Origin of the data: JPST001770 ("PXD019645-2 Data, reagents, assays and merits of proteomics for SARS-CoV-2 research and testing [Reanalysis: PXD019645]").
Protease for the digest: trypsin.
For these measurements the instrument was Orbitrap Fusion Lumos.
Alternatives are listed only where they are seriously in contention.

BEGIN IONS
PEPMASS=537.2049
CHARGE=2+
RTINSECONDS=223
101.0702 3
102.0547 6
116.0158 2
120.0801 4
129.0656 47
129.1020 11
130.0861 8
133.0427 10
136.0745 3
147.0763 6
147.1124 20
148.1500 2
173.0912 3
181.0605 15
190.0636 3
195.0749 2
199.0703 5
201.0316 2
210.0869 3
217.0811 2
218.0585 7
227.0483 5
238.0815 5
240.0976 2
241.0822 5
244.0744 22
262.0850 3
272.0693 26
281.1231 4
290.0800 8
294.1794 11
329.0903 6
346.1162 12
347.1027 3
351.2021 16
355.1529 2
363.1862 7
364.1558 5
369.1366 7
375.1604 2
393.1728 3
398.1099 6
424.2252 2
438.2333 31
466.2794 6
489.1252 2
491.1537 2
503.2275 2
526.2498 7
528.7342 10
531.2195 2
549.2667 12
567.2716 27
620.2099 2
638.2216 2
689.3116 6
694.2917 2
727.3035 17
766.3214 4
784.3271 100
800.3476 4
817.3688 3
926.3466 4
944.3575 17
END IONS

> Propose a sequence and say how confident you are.
EC[Carbamidomethyl]GC[Carbamidomethyl]ESGFK
Reliability: confident, 99%

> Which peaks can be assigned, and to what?
102.0547: a1; 120.0801: F immonium; 129.1020: y1-H2O; 130.0861: y1-NH3; 133.0427: C(cam) immonium; 147.1124: y1; 190.0636: int(C[Carbamidomethyl]G-CO); 199.0703: int(ES-H2O); 217.0811: int(ES); 218.0585: int(C[Carbamidomethyl]G); 262.0850: a2; 272.0693: b2-H2O; 290.0800: b2; 294.1794: y2; 329.0903: b3-H2O; 347.1027: b3; 351.2021: y3; 355.1529: y6-H2O++; 364.1558: y6++; 438.2333: y4; 489.1252: b4-H2O; 549.2667: y5-H2O; 567.2716: y5; 727.3035: y6; 766.3214: y7-H2O; 784.3271: y7; 926.3466: y8-H2O; 944.3575: y8